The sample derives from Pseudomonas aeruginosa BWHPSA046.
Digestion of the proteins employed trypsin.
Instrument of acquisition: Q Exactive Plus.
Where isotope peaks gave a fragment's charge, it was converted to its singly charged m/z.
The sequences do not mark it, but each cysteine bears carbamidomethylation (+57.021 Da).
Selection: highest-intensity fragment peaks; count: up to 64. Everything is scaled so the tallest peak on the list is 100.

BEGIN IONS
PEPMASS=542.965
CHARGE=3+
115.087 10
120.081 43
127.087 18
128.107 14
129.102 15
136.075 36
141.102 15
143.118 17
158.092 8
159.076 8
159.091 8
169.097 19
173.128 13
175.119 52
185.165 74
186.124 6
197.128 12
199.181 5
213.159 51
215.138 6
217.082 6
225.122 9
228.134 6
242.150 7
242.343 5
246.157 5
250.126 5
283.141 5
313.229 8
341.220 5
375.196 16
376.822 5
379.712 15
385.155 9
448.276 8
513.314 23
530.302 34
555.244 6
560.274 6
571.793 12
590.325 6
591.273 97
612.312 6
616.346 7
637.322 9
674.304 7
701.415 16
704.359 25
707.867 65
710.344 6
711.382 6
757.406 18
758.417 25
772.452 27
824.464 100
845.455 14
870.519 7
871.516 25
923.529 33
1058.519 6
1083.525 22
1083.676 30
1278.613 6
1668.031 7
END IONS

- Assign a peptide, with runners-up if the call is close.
  LVSRPVGDVLSEAER (high)

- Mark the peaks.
  158.092 y1-17 | 175.119 y1 | 185.165 a2 | 197.128 PV internal | 213.159 b2 | 217.082 SE internal | 375.196 y3 | 591.273 y5 | 704.359 y6 | 707.867 y13^2 | 757.406 y14^2 | 824.464 b8 | 923.529 b9